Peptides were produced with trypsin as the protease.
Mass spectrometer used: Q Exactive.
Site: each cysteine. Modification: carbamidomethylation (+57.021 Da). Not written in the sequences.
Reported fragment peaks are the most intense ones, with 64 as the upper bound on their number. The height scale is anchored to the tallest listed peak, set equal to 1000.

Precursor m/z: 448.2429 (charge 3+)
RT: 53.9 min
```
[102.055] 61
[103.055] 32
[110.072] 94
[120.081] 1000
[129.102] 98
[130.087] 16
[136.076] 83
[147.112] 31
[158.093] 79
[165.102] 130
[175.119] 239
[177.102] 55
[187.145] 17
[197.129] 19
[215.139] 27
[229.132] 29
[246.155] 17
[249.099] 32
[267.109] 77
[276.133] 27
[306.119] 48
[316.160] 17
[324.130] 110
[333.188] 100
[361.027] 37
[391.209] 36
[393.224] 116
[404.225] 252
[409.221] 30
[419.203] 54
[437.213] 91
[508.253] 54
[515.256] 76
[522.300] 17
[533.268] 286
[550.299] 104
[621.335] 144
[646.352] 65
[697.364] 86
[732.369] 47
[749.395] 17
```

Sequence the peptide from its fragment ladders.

The 3+ precursor ion, m/z 448.2429, has neutral mass 1341.707 Da.

y ions: C-terminus first, starting mass water plus a proton (19.018):
y1 175.119: +156.101 = R
y2 246.155: +71.036 = A
y3 333.188: +87.033 = S
y4 404.225: +71.037 = A
y5 533.268: +129.043 = E
y6 646.352: +113.084 = L/I
Remaining mass between the last y ion and MH+: 696.36 = an unresolved gap

From the N-terminus, the b series, with one proton (1.007) as its origin:
b2 267.109: +266.102 = a mass that would fit E + H
b3 324.130: +57.021 = G
b4 437.213: +113.083 = L/I
b5 550.299: +113.086 = L/I
b6 697.364: +147.065 = F

Result: (266.102 Da)GLLFLEASAR, incomplete where a mass is shown. Read L as L or I.

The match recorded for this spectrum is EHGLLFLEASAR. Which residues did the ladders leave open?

- EH: calculated 266.102, observed 266.102
Its calculated mass is 1341.704 Da, and the precursor gives 1341.707.

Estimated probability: 99%
Peak annotations: Imm-F at 120.081, y5+ at 533.268, y4+ at 404.225, y1+ at 175.119, b3+ at 324.130, b5+ at 550.299, y3+ at 333.188, Imm-H at 110.072, b4+ at 437.213, b6+ at 697.364, y1-NH3+ at 158.093, b2+ at 267.109, y5-H2O+ at 515.256, y6+ at 646.352, a1+ at 102.055, b4-H2O+ at 419.203, b3-H2O+ at 306.119, b2-H2O+ at 249.099, a4+ at 409.221, y2-NH3+ at 229.132, y3-NH3+ at 316.160, y2+ at 246.155, a5+ at 522.300